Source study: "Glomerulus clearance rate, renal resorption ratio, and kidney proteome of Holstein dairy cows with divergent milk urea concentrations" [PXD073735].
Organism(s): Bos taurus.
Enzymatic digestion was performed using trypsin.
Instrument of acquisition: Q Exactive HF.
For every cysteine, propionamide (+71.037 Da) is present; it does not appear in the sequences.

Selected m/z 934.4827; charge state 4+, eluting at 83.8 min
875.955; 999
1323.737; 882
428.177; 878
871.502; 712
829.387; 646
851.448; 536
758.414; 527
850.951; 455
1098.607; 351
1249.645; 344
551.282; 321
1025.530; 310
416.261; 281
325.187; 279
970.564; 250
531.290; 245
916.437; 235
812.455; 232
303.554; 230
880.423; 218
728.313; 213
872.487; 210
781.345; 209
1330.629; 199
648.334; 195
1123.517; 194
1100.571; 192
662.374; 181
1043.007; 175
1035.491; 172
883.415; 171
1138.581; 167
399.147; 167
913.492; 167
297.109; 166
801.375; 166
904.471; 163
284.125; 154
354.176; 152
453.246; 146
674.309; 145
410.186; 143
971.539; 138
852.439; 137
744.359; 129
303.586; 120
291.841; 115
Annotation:
| m/z | ion |
|---|---|
| 416.261 | y3 +QLR |
| 531.290 | y4 +D |
| 758.414 | y6 +NI |
| 871.502 | y7 +I |
| 970.564 | y8 +V |
| 1098.607 | y9 +Q |
| 1323.737 | y11 +PQ |
| 662.374 | y11(2+) |
| 875.955 | y16(2+) |
| 829.387 | b7 |
| 1249.645 | b11 |
| 284.125 | internal-ADP |
| 325.187 | internal-PNL |
| 354.176 | internal-PQQ |
| 428.177 | internal-PSGAD |
| 453.246 | internal-PQQV |
| 551.282 | internal-PEPNL |
| 648.334 | internal-PEPNLP |
Matches:
1) FMPEPNLPPLLLYDSGSLPSGADPQQVINIDQLR, 0.90
Modified residues: none
Elemental formula: C168H264N42O52S
Monoisotopic mass: 3733.9025 Da
Precursor mass error: -0.2 ppm
Backbone bonds with an ion: 10 of 33
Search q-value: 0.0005
Protein: Glutamyl-tRNA(Gln) amidotransferase subunit B, mitochondrial (GATB, A0AAA9SYS8)
Location: 337-370
Protein's organism: Bos taurus
Order not shown by the fragments: F1-L7, P8-L11, L12-L18, P19-D23, P24-Q25, N29-I30, Q32-R34